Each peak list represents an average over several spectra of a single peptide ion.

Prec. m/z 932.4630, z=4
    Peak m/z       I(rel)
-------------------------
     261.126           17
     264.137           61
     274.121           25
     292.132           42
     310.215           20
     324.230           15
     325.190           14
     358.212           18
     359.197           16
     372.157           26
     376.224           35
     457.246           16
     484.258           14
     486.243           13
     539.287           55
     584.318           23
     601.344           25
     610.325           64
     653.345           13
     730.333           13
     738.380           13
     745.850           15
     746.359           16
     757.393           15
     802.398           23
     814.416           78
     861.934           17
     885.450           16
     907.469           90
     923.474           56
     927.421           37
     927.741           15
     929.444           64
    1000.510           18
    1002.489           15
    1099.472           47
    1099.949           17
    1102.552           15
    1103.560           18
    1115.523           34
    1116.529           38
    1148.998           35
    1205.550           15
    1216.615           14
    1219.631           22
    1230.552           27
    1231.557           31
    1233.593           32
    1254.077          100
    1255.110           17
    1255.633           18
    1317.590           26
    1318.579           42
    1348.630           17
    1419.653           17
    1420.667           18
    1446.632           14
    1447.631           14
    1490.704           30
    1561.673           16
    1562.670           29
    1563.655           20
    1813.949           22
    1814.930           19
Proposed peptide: GKSALMFNLQEPYFTWPLIAADGGYAFKYENGK, probability 90%
Calculated mass: 3725.8228 Da | Bond coverage: 10 of 32 | Source protein: Maltose/maltodextrin-binding periplasmic protein (malE, P0AEX9) | Protein positions: 169-201 | Species: Escherichia coli | Residues whose order the peaks leave open: G1-E11, P12-T15, P17-L18, G23-A26, K28-K33
Fragment assignments: 738.380 -> y6+, 885.450 -> y7+, 1233.593 -> y11+, 1348.630 -> y12+, 1419.653 -> y13+, 1490.704 -> y14+, 745.850 -> y14++, 802.398 -> y15++, 1813.949 -> y17+, 907.469 -> y17++, 1000.510 -> y18++, 1219.631 -> b11+, 610.325 -> b11++, 1102.552 -> y9-NH3+, 359.197 -> b7-H2O++, 292.132 -> internal GYA, 324.230 -> internal PLI, 746.359 -> y14++ isotope, 1103.560 -> y9-NH3+ isotope, 1420.667 -> y13+ isotope, 1814.930 -> y17+ isotope

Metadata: The biological material was derived from Escherichia coli. Fragmentation mode: HCD.